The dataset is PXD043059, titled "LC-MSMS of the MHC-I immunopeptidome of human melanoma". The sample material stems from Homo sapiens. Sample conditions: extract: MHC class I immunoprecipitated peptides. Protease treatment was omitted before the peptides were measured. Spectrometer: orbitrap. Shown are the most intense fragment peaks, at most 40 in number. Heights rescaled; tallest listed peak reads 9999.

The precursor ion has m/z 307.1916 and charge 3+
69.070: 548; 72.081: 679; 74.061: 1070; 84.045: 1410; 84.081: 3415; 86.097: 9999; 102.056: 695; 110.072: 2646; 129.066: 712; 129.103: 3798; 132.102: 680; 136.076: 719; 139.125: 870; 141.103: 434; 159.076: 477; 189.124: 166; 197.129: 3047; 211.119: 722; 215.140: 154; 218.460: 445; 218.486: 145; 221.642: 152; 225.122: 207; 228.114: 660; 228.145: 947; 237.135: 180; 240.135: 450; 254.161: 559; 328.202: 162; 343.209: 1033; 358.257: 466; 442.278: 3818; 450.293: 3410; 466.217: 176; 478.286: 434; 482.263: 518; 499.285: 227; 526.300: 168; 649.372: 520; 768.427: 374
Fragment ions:
189.124,y(2)
442.278,y(4)
221.642,y(4)(2+)
228.145,b(2)
478.286,b(4)
328.202,y(3)-17
211.119,b(2)-17
450.293,a(4)
254.161,internal PR
72.081,imm. V
86.097,imm. L/I
110.072,imm. H
Candidate: ARLHPRAV
ID confidence: very likely, 90%
Modified residues: none
Elemental formula: C40H70N16O9
Calculated monoisotopic mass: 918.5512 Da
Precursor error: +2.0 ppm
Cleavages seen: 3 of 7
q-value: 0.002
Organism: Homo sapiens